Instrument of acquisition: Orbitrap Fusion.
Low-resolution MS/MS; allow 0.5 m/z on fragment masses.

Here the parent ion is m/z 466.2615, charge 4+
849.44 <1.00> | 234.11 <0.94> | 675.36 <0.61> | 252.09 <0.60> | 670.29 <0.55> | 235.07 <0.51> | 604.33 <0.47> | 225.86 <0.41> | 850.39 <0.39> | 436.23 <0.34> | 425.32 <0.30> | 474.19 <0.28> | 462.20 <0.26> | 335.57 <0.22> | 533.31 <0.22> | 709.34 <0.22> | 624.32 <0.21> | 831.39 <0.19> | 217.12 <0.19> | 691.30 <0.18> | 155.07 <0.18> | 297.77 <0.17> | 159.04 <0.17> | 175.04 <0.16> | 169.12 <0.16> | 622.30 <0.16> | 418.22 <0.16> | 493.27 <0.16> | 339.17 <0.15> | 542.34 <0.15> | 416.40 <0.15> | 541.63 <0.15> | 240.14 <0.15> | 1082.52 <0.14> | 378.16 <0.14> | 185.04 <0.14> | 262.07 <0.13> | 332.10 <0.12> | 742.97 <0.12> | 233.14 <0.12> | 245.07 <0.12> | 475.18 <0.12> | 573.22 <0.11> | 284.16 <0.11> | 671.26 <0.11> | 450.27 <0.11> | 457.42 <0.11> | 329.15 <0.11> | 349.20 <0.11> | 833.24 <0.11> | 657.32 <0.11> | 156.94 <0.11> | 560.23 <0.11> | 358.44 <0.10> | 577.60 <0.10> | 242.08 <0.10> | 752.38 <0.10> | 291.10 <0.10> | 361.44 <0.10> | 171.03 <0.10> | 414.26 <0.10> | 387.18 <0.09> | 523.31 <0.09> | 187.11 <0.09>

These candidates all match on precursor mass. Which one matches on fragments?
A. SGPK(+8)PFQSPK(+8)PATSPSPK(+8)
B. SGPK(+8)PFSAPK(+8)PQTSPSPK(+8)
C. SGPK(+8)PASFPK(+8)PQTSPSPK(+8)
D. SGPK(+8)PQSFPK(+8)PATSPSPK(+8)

Option B: SGPK(+8)PFSAPK(+8)PQTSPSPK(+8).

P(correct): 99%
What each peak is: 155.07 -> y(1); 234.11 -> y(2)-18; 242.08 -> b(3); 252.09 -> y(2); 339.17 -> y(3); 378.16 -> b(4); 418.22 -> y(4)-18; 425.32 -> y(8)^2+; 436.23 -> y(4); 493.27 -> y(9)^2+; 523.31 -> y(5); 577.60 -> y(11)^2+; 604.33 -> b(6)-18; 622.30 -> b(6); 624.32 -> y(6); 670.29 -> b(13)^2+; 691.30 -> b(7)-18; 709.34 -> b(7); 742.97 -> y(14)^2+; 752.38 -> y(7); 831.39 -> y(8)-18; 849.44 -> y(8); 850.39 -> y(8) isotope; 1082.52 -> y(10)